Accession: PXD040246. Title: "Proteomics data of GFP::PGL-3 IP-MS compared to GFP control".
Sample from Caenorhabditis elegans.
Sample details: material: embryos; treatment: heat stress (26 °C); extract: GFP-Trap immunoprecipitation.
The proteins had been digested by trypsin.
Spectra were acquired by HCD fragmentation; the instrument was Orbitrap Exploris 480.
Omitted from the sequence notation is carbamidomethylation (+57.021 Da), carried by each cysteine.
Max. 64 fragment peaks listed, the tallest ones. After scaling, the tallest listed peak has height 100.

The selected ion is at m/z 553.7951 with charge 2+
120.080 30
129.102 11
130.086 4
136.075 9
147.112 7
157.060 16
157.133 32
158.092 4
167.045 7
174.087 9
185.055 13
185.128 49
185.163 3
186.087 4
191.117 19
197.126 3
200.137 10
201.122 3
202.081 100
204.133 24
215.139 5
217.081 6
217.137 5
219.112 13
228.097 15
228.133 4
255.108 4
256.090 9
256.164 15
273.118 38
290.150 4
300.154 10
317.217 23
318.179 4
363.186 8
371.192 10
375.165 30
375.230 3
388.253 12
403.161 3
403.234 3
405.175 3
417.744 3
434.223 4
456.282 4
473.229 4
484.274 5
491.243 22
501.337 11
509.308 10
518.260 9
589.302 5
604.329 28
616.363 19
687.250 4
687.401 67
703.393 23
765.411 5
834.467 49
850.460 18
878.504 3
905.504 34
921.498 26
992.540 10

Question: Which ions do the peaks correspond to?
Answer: 147.112 y1, 204.133 y2, 317.217 y3, 388.253 y4, 501.337 y5, 616.363 y6, 687.401 y7, 834.467 y8, 905.504 y9, 202.081 b2, 273.118 b3, 129.102 y1-H2O, 130.086 y1-NH3, 185.055 b2-NH3, 255.108 b3-H2O, 256.090 b3-NH3, 403.161 b4-NH3, 174.087 a2, 157.133 int. LA-CO, 158.092 int. NA-CO, 185.128 int. LA, 186.087 int. NA, 191.117 int. AF-CO, 219.112 int. AF, 290.150 int. AFA, 300.154 int. ADL, 371.192 int. ADLA, 405.175 int. AFAD, 120.080 imm F

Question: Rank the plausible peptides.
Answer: SNAFADLALGK (0.99)